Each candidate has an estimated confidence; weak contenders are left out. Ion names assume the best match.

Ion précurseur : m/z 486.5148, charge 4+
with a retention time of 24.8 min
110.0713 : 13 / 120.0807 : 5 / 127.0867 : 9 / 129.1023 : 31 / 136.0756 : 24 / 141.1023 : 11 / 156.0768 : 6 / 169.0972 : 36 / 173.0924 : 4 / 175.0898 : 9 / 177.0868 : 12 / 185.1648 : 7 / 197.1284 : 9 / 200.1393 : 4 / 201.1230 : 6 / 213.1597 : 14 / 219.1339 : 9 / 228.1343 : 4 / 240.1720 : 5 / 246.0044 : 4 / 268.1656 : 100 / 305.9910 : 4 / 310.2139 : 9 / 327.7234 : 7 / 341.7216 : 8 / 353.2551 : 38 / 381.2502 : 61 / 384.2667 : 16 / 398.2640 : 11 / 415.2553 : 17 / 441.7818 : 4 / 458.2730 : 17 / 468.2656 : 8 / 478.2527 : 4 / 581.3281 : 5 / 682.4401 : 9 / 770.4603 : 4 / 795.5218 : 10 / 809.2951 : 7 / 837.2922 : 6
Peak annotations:
110.0713 immonium H
156.0768 y1
175.0898 a2
770.4603 y7
Putative peptide: AMEAVKQGSATVGLKSKTH - 60%; or something unlisted - 40%

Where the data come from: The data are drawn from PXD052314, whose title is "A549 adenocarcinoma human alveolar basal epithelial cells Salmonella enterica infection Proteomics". Organisms in this study: Escherichia coli and Homo sapiens. Conditions of this sample: strain: A549; material: cells. No protease was added before measurement. Recorded with HCD fragmentation (instrument: Orbitrap Exploris 480).